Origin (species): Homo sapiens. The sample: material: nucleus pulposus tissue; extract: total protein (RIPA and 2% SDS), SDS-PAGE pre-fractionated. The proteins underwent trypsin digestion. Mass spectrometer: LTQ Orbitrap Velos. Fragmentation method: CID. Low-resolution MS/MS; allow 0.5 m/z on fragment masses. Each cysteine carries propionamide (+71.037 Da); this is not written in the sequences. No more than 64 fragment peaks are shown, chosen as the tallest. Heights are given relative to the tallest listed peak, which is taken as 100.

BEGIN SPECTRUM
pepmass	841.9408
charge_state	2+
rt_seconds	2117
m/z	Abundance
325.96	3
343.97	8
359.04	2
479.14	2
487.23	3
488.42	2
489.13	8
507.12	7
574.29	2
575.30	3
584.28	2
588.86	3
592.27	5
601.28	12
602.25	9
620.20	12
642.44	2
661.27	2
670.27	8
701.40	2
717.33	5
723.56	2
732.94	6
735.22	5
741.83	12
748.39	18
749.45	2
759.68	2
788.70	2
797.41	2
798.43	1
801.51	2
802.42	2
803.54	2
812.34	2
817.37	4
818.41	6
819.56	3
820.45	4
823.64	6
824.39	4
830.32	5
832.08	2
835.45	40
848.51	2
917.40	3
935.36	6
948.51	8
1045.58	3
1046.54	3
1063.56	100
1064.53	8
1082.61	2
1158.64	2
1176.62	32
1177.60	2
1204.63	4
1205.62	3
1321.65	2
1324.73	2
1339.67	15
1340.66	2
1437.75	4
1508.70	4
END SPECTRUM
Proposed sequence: SLE(+14.02)YLDLSFNQIAR
P(correct): 90%
Not ruled out: none
Modifications: methylation on E3 | Cleavages seen: 11 of 13 | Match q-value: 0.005 | Protein match: Lumican (LUM, P51884) | Observed mass: 1681.867 Da
Ion assignments: 479.14 a4; 487.23 y4; 489.13 b4-H2O; 507.12 b4; 588.86 y10++; 592.27 a5; 601.28 y5; 620.20 b5; 670.27 y11++; 717.33 b6-H2O; 735.22 b6; 741.83 y12++; 748.39 y6; 749.45 y6 iso1; 817.37 y7-H2O; 818.41 y7-NH3; 819.56 y7-NH3 iso1; 820.45 a7; 830.32 b7-H2O; 835.45 y7; 848.51 b7; 917.40 b8-H2O; 935.36 b8; 948.51 y8; 1045.58 y9-H2O; 1063.56 y9; 1082.61 b9; 1176.62 y10; 1177.60 y10 iso1; 1321.65 y11-H2O; 1339.67 y11; 1340.66 y11 iso1; 1437.75 b12; 1508.70 b13